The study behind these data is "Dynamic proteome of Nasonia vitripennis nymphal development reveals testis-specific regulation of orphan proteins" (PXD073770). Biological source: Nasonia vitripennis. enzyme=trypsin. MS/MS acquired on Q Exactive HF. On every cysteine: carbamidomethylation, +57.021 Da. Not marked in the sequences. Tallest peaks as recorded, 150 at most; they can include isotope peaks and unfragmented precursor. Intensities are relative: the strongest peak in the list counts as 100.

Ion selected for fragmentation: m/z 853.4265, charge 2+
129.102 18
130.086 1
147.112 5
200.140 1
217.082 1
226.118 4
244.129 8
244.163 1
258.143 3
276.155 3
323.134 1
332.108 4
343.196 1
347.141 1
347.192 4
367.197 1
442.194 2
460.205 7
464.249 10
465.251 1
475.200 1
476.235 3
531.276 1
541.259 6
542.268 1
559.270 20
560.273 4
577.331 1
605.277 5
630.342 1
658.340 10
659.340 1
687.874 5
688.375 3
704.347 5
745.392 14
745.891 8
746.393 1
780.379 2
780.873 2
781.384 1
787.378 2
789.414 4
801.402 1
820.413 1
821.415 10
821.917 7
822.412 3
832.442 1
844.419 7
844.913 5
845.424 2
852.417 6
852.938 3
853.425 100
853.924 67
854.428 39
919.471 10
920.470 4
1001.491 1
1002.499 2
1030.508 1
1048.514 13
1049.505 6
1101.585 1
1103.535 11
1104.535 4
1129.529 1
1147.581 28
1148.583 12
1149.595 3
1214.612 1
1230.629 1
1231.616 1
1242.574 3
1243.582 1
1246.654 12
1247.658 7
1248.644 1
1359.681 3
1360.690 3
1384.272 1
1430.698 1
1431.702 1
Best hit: TDDKVVESKVEEAEK (99%)
Mods: none
Calculated monoisotopic mass: 1704.8418 Da
Precursor error: -1.9 ppm
Explained intensity: 82%
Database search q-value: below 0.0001
Protein match: Enolase-phosphatase E1 (A0A7M7Q3N3)
Location: 312-326
Precursor neutral mass: 1704.838 Da
Ions assigned: y1-H2O (129.102); y1-NH3 (130.086); y1 (147.112); b2 (217.082); internal DK (244.129); y2-H2O (258.143); y2 (276.155); b3 (332.108); internal DKV (343.196); y3 (347.192); b4-H2O (442.194); b4 (460.205); y4 (476.235); a5 (531.276); b5-H2O (541.259); b5-H2O isotope (542.268); b5 (559.270); b5 isotope (560.273); y5 (605.277); a6 (630.342); b6 (658.340); b6 isotope (659.340); y12 2+ (687.874); y12 2+ isotope (688.375); y6 (704.347); y13 2+ (745.392); y13 2+ isotope (745.891); y13 2+ 2nd isotope (746.393); b14 2+ (780.379); b7 (787.378); y7 (832.442); p-H2O 2+ (844.419); p 2+ (853.425); p 2+ isotope (853.924); p 2+ 2nd isotope (854.428); y8 (919.471); y8 isotope (920.470); b9 (1002.499); y9-H2O (1030.508); y9 (1048.514); b10 (1101.585); y10 (1147.581); y10 isotope (1148.583); y10 2nd isotope (1149.595); b11 (1230.629); y11 (1246.654); y11 isotope (1247.658); b12 (1359.681); b12 isotope (1360.690); b13 (1430.698); b13 isotope (1431.702)